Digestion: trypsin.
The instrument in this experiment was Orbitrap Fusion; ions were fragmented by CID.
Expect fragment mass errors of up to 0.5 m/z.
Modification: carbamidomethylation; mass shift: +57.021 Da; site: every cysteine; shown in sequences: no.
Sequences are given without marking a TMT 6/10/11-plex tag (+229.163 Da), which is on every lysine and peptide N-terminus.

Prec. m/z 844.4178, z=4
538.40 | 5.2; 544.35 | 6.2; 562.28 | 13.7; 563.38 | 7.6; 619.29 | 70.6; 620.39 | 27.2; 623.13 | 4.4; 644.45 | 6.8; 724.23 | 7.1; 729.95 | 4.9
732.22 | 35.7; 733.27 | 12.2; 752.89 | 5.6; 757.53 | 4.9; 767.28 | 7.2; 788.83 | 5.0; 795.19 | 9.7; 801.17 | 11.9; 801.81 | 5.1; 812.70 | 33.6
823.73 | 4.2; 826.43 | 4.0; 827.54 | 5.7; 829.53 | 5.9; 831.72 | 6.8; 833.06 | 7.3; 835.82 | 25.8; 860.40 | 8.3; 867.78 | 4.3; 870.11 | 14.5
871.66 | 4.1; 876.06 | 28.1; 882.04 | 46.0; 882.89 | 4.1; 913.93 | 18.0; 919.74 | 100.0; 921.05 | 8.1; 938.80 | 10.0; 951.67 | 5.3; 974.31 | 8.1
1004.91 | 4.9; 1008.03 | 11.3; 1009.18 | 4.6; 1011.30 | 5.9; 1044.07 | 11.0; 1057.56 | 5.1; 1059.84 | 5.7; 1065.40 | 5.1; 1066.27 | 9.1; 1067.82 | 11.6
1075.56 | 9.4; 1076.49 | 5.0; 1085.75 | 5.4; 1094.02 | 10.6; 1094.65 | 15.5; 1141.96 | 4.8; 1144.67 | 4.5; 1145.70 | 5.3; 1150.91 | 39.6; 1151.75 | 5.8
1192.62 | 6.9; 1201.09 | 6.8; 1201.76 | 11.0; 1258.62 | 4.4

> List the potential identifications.
VLAMLNDGTINYDHNNDGLTNQLGGCVAR (confidence 0.99)

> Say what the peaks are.
562.28 y5; 619.29 y6; 620.39 y6 iso1; 644.45 b4; 732.22 y7; 733.27 y7 iso1; 757.53 b5; 795.19 y15²⁺; 860.40 y8; 871.66 b6; 921.05 y17²⁺; 1008.03 b16²⁺; 1057.56 y10-H2O; 1075.56 y10; 1076.49 y10 iso1; 1094.02 b18²⁺; 1144.67 b9; 1150.91 b19²⁺; 1201.09 b20²⁺

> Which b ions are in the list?
b4, b5, b6, b9, b16, b18, b19 and b20.

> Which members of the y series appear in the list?
y5, y6, y7, y8, y10, y15 and y17.

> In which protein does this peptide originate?
L-type lectin-like domain-containing protein (PAPYR_3401, A0ABQ8URN2), residues 151 to 179.

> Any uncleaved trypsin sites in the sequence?
Zero missed sites.